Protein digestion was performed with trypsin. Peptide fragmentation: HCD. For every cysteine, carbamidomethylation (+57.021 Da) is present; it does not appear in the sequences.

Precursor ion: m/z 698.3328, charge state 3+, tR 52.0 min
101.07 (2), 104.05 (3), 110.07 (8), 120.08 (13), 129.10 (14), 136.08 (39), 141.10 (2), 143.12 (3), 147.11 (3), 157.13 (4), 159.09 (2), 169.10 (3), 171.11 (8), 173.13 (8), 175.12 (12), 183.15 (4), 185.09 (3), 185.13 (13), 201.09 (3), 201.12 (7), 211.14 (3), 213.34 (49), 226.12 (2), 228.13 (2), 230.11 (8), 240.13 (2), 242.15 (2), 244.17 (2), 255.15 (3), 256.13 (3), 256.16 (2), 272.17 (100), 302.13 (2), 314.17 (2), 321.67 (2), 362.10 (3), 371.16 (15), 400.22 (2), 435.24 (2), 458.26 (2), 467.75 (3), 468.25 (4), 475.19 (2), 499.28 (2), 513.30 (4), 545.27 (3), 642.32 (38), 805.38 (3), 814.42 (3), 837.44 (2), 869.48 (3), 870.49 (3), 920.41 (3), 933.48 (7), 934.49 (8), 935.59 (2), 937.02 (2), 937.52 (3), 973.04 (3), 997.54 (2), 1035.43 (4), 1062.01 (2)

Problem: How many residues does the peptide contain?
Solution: It has 19 residues.

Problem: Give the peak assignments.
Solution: y1 +R 175.12 | y2 +P 272.17 | y5 +ASD 545.27 | y6 +P 642.32 | y6^2+ 321.67 | y7 +Y 805.38 | y8 +D 920.41 | y9 +D 1035.43 | b2 +AV 171.11 | b4 +TQ 400.22 | b5 +I 513.30 | b8 +SVD 814.42 | y2-NH3 255.15 | a2 143.12 | a3 244.17 | PA-CO internal 141.10 | PA internal 169.10 | VT-CO internal 173.13 | VT internal 201.12 | TQ internal 230.11 | QI internal 242.15 | PAS internal 256.13 | SVD internal 302.13 | MDD internal 362.10 | PASD internal 371.16 | DLMD internal 475.19 | immonium Q 101.07 | immonium M 104.05 | immonium Y 136.08

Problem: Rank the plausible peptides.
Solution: AVTQISVDLMDDYPASDPR
Est. probability: 0.99
Also possible: n/a

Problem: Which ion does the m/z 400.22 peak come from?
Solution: m/z 400.22 is b4: the first 4 residues (AVTQ), charge 1+.